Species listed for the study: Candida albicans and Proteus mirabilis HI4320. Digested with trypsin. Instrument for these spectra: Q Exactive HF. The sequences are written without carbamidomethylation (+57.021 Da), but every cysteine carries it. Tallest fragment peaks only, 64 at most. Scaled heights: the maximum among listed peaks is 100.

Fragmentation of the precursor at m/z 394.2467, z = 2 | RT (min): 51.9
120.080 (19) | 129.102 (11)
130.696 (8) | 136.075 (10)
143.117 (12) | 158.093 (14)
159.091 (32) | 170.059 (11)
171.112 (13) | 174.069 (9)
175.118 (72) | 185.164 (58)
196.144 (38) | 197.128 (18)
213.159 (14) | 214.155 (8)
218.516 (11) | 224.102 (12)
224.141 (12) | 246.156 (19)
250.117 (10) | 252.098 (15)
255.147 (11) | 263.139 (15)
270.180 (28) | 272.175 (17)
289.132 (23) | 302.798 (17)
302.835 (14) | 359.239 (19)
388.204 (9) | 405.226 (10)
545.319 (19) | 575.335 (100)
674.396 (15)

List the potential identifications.
LVGLVMR
Certainty: 98%

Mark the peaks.
143.117 -> int(GL-CO), 158.093 -> y_1-NH3, 171.112 -> int(GL), 175.118 -> y_1, 185.164 -> a_2, 213.159 -> b_2, 270.180 -> b_3, 289.132 -> y_2-NH3, 388.204 -> y_3-NH3, 405.226 -> y_3, 575.335 -> y_5, 674.396 -> y_6

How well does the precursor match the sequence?
Since the calculated m/z is 394.2466, the error works out to +0.3 ppm.

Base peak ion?
m/z 575.335 is assigned as y_5, that is, the last 5 residues (GLVMR), charge 1+.

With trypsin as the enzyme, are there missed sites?
Missed cleavages: none.